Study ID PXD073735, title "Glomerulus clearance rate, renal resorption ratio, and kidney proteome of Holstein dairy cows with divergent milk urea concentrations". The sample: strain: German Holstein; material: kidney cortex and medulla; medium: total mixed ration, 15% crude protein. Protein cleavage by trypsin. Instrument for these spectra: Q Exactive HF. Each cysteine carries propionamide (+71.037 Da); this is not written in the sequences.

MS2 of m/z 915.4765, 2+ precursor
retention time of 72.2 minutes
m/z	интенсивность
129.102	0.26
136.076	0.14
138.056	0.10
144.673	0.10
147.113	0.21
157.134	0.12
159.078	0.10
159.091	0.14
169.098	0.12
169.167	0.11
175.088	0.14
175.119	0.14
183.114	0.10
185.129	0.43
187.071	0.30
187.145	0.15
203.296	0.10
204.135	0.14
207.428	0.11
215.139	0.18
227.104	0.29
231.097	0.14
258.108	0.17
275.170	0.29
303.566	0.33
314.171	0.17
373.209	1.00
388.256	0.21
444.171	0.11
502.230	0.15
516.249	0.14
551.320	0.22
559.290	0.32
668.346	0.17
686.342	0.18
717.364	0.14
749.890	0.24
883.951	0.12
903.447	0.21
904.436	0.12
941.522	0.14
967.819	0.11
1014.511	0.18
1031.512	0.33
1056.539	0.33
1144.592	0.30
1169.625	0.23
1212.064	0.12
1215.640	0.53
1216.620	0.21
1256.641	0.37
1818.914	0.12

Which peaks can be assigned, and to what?
129.102 y1-H2O
147.113 y1
157.134 a2
159.078 SA internal
159.091 immonium W
185.129 b2
227.104 PE internal
314.171 b3
373.209 y3
502.230 AEW(ox)V internal
516.249 b4
559.290 y4
668.346 b6-H2O
686.342 b6
717.364 y6
749.890 y13-H2O++
903.447 y8
1014.511 b9
1031.512 y9
1144.592 y10
1215.640 y11

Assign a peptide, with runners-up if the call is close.
LAEW(ox)VAIQSVSAWPEK 90%

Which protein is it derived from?
Cytosolic non-specific dipeptidase (CNDP2, Q3ZC84), residues 22 to 37.